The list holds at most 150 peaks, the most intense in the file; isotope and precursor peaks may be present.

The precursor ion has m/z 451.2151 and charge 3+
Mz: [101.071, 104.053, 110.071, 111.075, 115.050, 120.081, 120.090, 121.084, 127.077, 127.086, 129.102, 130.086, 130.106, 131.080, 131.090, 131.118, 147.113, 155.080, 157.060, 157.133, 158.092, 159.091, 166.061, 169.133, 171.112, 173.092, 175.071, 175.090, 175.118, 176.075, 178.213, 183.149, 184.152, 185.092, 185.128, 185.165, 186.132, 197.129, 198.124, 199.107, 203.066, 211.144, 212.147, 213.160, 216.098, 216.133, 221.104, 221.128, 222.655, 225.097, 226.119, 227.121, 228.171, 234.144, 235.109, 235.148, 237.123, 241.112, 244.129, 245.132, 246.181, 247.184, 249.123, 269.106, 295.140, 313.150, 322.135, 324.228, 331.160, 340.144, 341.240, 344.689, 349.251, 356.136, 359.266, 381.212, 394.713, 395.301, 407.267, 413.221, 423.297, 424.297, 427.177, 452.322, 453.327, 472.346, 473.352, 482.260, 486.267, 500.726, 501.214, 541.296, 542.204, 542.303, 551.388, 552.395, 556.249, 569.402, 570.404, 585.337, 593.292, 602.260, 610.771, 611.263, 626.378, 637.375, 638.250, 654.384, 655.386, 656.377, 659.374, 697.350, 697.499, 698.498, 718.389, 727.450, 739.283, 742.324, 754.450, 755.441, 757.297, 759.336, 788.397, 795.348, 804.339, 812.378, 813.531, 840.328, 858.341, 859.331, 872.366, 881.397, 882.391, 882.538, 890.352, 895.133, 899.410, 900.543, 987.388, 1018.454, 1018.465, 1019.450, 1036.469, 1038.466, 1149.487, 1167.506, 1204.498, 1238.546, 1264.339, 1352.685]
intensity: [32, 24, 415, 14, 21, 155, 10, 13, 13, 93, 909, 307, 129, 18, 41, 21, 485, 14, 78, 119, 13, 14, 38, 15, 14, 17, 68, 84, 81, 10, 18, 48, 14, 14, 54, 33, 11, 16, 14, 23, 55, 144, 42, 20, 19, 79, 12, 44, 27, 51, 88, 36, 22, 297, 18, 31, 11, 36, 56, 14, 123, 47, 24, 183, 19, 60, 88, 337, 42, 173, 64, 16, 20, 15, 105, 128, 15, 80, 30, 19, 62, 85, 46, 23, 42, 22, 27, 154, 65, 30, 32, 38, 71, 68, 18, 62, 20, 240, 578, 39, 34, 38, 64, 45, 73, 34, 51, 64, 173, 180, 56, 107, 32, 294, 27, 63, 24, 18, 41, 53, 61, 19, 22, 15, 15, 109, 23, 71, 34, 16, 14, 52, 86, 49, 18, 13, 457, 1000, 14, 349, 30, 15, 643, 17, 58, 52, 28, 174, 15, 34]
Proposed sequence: IAMHSDSQTFSK
Match probability: 99%
Modified residues: none
Molecular formula: C57H90N16O20S
Calculated mass: 1350.6238 Da
Precursor mass error: -0.2 ppm
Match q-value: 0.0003
Peaks accounted for: imm. Q (101.07) | imm. M (104.05) | imm. H (110.07) | imm. H M+1 (111.08) | imm. F (120.08) | imm. F M+1 (121.08) | y1-H2O (129.10) | y1-NH3 (130.09) | y1-H2O M+1 (130.11) | y1-NH3 M+1 (131.09) | y1 (147.11) | a2 (157.13) | b2 (185.13) | b2 M+1 (186.13) | y2-H2O (216.13) | y2 (234.14) | y2 M+1 (235.15) | int AMH (340.14) | int MHS (356.14) | y3 (381.21) | b8-NH3 2+ (427.18) | y4 (482.26) | y5-NH3 (593.29) | y11-H2O 2+ (610.77) | y11-NH3 2+ (611.26) | y6 (697.35) | b7 (742.32) | y7-NH3 (795.35) | y7 (812.38) | y8-H2O (881.40) | y8-NH3 (882.39) | y8 (899.41) | y9-H2O (1018.45) | y9-H2O M+1 (1019.45) | y9 (1036.47) | y10-H2O (1149.49) | y10 (1167.51) | y11 (1238.55)

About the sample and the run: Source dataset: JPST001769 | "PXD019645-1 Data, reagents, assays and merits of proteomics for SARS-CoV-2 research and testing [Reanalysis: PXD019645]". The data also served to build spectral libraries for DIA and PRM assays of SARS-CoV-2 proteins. For digestion, trypsin was used. Measurements were performed with Orbitrap Fusion Lumos as the instrument.